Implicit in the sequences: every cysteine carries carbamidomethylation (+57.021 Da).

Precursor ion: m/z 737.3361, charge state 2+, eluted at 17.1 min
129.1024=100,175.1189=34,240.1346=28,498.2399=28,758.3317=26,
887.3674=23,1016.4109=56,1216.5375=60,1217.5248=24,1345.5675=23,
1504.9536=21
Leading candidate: KESIEEMEHADR 99%
Theoretical neutral mass: 1472.6566 Da; Precursor error: +0.7 ppm; Matched intensity: 52%; Bond coverage: 6 of 11; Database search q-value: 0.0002; Observed mass: 1472.658 Da
Peak labels:
129.1024=100 "?",175.1189=34 "y1",240.1346=28 "b2-H2O",498.2399=28 "y4",758.3317=26 "y6",
887.3674=23 "y7",1016.4109=56 "y8",1216.5375=60 "?",1217.5248=24 "?",1345.5675=23 "y11",
1504.9536=21 "?"

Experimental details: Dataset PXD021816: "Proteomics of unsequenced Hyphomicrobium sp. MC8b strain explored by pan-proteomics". The specimen is from Hyphomicrobium sp. MC8b. The proteins underwent trypsin digestion. Spectra from Q Exactive HF.